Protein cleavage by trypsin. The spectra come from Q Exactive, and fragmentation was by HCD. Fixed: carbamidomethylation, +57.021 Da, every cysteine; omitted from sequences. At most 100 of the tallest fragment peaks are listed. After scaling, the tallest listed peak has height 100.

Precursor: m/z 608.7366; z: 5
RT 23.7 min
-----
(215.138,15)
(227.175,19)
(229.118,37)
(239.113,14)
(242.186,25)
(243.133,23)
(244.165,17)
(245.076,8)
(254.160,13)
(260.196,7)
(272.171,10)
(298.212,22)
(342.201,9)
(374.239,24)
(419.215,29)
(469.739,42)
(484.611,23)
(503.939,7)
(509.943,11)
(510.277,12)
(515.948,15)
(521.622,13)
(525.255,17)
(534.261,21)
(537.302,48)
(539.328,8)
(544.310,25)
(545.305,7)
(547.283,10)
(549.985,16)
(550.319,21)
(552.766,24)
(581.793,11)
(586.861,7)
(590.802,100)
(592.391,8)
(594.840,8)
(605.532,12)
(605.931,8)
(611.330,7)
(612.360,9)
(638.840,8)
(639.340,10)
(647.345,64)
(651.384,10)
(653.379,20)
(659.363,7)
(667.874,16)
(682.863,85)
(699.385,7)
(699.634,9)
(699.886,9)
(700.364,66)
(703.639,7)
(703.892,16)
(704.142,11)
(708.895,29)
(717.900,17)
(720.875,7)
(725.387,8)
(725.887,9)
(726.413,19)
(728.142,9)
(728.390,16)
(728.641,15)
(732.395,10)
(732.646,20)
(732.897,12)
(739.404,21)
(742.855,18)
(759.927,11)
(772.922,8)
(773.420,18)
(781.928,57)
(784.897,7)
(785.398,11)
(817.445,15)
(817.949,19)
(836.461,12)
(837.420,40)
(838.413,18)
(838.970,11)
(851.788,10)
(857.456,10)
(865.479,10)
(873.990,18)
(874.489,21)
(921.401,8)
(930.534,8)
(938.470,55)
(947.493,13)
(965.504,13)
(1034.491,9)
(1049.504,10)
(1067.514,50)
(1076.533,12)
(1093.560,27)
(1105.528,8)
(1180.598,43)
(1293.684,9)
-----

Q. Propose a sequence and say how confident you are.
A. LDLKPRPLKEDEQIAILETHYYGGIK, probability 0.99

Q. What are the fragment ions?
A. 260.20 -> y2, 374.24 -> y4, 537.30 -> y5, 700.36 -> y6, 837.42 -> y7, 419.22 -> y7++, 938.47 -> y8, 469.74 -> y8++, 1067.51 -> y9, 534.26 -> y9++, 1180.60 -> y10, 590.80 -> y10++, 1293.68 -> y11, 647.35 -> y11++, 682.86 -> y12++, 739.40 -> y13++, 857.46 -> y22+++, 229.12 -> b2, 342.20 -> b3, 653.38 -> b11++, 717.90 -> b12++, 781.93 -> b13++, 521.62 -> b13+++, 873.99 -> b15++, 930.53 -> b16++, 242.19 -> y2-H2O, 1049.50 -> y9-H2O, 525.26 -> y9-H2O++, 581.79 -> y10-H2O++, 550.32 -> b5-NH3, 586.86 -> b10-H2O++, 708.90 -> b12-H2O++, 772.92 -> b13-H2O++, 773.42 -> b13-NH3++, 865.48 -> b15-NH3++, 215.14 -> int(LE-CO), 227.18 -> int(IL), 239.11 -> int(TH), 243.13 -> int(LE), 245.08 -> int(ED), 254.16 -> int(PR), 298.21 -> int(IAI), 592.39 -> int(PRPLK), 874.49 -> b15++ isotope

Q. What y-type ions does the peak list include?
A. y2, y4, y5, y6, y7, y8, y9, y10, y11, y12, y13 and y22.

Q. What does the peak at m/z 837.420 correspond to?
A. m/z 837.420 corresponds to y7, i.e. the last 7 residues (HYYGGIK), charge 1+.

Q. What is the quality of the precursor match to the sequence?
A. The theoretical m/z is 608.7361, which gives an error of +0.8 ppm.